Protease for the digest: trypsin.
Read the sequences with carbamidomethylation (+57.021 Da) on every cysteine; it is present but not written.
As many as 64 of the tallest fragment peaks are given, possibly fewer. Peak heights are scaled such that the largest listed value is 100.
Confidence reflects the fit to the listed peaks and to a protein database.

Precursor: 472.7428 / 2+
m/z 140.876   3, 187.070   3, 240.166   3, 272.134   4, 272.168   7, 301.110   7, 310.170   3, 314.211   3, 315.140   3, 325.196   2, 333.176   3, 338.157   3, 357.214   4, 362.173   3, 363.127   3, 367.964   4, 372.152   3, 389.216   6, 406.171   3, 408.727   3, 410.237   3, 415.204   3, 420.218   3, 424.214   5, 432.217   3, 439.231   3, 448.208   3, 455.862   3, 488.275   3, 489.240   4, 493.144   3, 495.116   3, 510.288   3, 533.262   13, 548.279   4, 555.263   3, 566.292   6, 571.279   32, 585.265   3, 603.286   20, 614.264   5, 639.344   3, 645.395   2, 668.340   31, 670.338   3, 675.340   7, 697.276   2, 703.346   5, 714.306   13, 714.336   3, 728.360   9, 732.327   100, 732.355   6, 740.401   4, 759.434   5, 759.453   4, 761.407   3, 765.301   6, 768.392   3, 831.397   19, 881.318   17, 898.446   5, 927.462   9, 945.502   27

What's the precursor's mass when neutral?
Evaluating 2 × (m/z − 1.00728) gives 943.471 Da.

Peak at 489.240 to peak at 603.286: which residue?
A difference of 114.046 is observed; it matches asparagine (N), residue mass 114.043.

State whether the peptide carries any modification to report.
No, none.

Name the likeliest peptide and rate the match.
IVENGQER
Assignment confidence: 99%

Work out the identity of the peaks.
{"y6": 732.33, "y5": 603.29, "y7": 831.40, "y6-H2O": 714.31, "y4": 489.24, "y5-H2O": 585.27, "a3": 314.21, "y3": 432.22}

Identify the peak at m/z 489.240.
Peak m/z 489.240 -> y4: the last 4 residues (GQER), charge 1+.